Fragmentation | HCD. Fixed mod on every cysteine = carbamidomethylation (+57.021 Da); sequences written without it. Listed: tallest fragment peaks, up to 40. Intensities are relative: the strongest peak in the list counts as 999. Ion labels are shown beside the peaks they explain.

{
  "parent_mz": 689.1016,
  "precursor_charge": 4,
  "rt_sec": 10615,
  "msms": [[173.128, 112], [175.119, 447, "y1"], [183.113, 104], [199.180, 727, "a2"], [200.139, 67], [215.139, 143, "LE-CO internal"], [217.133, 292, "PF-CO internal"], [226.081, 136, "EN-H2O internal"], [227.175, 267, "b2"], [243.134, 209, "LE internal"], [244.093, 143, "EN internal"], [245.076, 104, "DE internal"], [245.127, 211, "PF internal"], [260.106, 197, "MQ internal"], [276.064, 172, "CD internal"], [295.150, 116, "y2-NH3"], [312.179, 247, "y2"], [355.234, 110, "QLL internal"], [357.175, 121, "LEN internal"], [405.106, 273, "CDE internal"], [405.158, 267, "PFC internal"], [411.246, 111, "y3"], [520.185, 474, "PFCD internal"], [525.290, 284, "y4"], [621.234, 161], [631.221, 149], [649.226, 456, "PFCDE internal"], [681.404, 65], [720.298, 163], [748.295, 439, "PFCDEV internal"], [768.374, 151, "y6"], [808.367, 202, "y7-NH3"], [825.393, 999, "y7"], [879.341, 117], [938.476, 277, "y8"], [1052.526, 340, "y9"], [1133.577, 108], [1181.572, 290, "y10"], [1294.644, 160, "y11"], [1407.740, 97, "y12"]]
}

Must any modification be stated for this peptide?
No.

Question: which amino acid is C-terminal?
R, that is, arginine.

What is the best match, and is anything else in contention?
1. IIPFCDEVMQLLLENLGNENVHR (99%)

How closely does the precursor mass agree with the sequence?
A theoretical m/z of 689.0992 puts the error at +3.5 ppm.

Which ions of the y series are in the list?
y1, y2, y3, y4, y6, y7, y8, y9, y10, y11 and y12.

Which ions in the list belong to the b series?
b2.

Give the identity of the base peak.
m/z 825.393 is labelled y7, which refers to the last 7 residues (GNENVHR), charge 1+.